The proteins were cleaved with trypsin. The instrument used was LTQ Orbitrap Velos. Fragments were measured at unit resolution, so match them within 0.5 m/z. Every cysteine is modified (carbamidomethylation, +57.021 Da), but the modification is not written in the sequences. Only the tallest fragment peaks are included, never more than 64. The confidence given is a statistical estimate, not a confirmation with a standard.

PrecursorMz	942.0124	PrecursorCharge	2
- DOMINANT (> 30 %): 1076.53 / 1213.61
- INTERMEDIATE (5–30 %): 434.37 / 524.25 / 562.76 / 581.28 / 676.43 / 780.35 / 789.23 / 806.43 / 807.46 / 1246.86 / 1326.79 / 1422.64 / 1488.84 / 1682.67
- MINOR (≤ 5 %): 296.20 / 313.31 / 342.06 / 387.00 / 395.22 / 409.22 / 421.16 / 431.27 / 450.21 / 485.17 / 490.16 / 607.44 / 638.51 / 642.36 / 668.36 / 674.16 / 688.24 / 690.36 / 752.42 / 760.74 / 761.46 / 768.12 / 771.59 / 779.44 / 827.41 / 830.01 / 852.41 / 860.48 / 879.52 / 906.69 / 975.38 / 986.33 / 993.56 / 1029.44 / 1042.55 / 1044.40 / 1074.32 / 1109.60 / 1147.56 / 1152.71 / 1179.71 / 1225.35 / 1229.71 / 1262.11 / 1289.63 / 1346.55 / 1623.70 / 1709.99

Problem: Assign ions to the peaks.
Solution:
395.22	y3
524.25	y4
607.44	y10++
642.36	a6
771.59	y13++
779.44	a7
807.46	b7
1076.53	y9
1213.61	y10
1229.71	b11-NH3
1326.79	y11
1488.84	b13

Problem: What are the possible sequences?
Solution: LLDQSIHPQTIIEGYR
ID confidence: 0.99

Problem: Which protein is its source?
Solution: CCT-beta (CGC20_32745, A0A3S7X0N9), residues 115 to 130.

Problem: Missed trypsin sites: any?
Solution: No, none.

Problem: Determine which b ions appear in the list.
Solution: b7 and b13.